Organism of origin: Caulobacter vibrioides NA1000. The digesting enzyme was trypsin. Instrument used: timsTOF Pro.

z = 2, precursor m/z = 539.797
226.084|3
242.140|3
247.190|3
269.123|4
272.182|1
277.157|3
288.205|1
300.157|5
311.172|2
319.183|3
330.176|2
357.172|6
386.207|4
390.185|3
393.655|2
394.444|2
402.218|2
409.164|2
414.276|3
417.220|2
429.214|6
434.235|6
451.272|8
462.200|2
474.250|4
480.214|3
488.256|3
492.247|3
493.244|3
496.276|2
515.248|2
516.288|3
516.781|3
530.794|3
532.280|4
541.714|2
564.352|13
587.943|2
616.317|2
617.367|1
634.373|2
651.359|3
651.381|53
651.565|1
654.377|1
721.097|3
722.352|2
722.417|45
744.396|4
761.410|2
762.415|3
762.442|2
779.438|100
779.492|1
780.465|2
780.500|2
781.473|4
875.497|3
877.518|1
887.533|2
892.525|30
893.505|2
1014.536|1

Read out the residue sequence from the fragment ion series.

The neutral mass is 1077.579 Da for the 2+ precursor at m/z 539.797.

Start at 19.018 (water plus a proton) and follow the y series from the C-terminus:
y2 288.205: +269.187 = a gap that fits L/I + R (order open)
y3 451.272: +163.067 = Y
y4 564.352: +113.080 = L/I
y5 651.381: +87.029 = S
y6 722.417: +71.036 = A
y7 779.438: +57.021 = G
y8 892.525: +113.087 = L/I
Subtract the last y ion from the whole peptide (MH+): 186.06 = a gap that fits W, or A + D, or E + G (order open)

b ladder (N-terminus first), start = proton (1.007):
b ion 300.157: +299.150 = a gap that fits L/I + W (order open)
b ion 357.172: +57.015 = G
b ion 515.248: +158.076 = a gap that fits A + S, or G + T (order open)

Combined: (186.06 Da)LGASLY(269.187 Da). These steps give only the mass of each gap. Mass does not tell L from I, so L stands for either.

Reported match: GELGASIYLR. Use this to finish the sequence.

Gap 186.06 -> GE (186.064)
Gap 269.187 -> LR (269.185)
Calculated mass 1077.582 Da; observed 1077.579 Da.

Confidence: 0.99
Ions assigned:
277.157: int(IY)
288.205: y2
300.157: b3
357.172: b4
434.235: y3-NH3
451.272: y3
515.248: b6
530.794: precursor-H2O^2+
564.352: y4
651.381: y5
722.417: y6
762.415: y7-NH3
779.438: y7
875.497: y8-NH3
892.525: y8